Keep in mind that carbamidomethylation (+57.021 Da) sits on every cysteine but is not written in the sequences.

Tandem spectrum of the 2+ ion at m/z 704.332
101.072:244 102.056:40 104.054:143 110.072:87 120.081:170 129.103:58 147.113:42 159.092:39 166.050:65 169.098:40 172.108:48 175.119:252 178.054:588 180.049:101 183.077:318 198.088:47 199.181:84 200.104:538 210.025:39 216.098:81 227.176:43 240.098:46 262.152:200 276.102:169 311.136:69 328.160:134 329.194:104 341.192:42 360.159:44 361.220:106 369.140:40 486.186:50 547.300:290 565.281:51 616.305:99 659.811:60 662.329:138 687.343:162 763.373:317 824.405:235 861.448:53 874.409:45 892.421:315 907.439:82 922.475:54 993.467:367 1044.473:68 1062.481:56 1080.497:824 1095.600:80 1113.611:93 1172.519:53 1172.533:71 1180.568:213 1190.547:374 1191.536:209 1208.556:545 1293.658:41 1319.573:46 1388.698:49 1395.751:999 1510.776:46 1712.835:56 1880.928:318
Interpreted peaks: 175.119 = y1 +R, 262.152 = y2 +S, 361.220 = y3 +V, 547.300 = y4 +W, 662.329 = y5 +D, 763.373 = y6 +T, 892.421 = y7 +E, 993.467 = y8 +T, 1080.497 = y9 +S, 1208.556 = y10 +Q, 200.104 = b2 +AQ, 328.160 = b3 +Q, 874.409 = y7-H2O, 1062.481 = y9-H2O, 1190.547 = y10-H2O, 1191.536 = y10-NH3, 659.811 = y11-H2O++, 183.077 = b2-NH3, 311.136 = b3-NH3, 172.108 = a2, 198.088 = internal QS-H2O, 216.098 = internal QS, 101.072 = imm(Q), 102.056 = imm(E), 159.092 = imm(W)
Shortlist:
- AQQSTETDWVSR (confident)
Mods: none
Chemical formula: C58H90N18O23
Monoisotopic mass: 1406.6426 Da
Matched intensity: 54%
Bonds covered: 10 of 11
Residues whose order the peaks leave open: A1-Q2

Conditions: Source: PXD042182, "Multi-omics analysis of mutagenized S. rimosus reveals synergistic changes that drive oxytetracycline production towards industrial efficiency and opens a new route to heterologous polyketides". organism=Streptomyces rimosus subsp. rimosus. The sample: material: cells. Protease for the digest: trypsin. Mass spectrometer: Q Exactive HF. Fragments with a clear isotope pattern were recalculated as singly charged ions.